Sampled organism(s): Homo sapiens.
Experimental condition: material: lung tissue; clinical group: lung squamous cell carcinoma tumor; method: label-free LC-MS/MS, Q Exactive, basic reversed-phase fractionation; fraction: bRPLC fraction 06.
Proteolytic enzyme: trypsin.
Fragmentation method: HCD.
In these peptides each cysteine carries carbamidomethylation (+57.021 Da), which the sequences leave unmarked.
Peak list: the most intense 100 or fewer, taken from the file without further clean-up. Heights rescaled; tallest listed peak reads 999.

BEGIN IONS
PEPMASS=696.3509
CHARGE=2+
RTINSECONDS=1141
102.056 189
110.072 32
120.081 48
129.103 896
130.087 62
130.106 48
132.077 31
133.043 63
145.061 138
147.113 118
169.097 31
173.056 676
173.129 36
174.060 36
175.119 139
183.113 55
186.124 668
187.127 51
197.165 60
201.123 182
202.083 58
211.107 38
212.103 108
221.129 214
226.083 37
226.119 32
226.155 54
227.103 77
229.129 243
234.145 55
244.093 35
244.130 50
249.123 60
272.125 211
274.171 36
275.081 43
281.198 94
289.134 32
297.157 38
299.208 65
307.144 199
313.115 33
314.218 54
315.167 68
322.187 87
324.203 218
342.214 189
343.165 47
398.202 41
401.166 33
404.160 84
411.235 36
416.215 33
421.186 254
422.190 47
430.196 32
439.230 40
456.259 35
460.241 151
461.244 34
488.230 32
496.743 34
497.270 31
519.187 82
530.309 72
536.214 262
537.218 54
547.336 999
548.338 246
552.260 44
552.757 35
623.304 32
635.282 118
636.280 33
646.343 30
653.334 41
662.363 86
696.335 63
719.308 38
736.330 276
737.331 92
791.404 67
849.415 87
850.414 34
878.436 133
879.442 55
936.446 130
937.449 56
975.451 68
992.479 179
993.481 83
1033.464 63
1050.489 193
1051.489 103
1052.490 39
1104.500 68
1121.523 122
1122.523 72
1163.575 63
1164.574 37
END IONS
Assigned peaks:
mz,ion
147.113,y1+
307.144,y2+
421.186,y3+
536.214,y4+
635.282,y5+
736.330,y6+
849.415,y7+
936.446,y8+
1050.489,y9+
1163.575,y10+
646.343,y11++
229.129,b2+
342.214,b3+
456.259,b4+
623.304,b11++
129.103,y1-H2O+
130.087,y1-NH3+
289.134,y2-H2O+
404.160,y3-NH3+
519.187,y4-NH3+
719.308,y6-NH3+
1033.464,y9-NH3+
212.103,b2-NH3+
324.203,b3-H2O+
439.230,b4-NH3+
314.218,a3+
297.157,internal-INS-H2O
315.167,internal-INS
416.215,internal-NSIT
430.196,internal-TVDN
133.043,imm(C(cam))
130.106,y1-H2O+ M+1
422.190,y3+ M+1
537.218,y4+ M+1
636.280,y5+ M+1
737.331,y6+ M+1
850.414,y7+ M+1
937.449,y8+ M+1
1051.489,y9+ M+1
1052.490,y9+ M+2
1164.574,y10+ M+1
Possible identities: {"[+43.0058]-GKINSITVDNCK": "99%"}
Modifications: carbamylation on the N-terminus | Chemical formula: C56H98N18O21S | Calculated mass: 1390.6875 Da | Precursor error: -0.2 ppm | Bonds covered: 11 of 11 | Measured neutral mass: 1390.687 Da | Order not fixed by the main ion series: none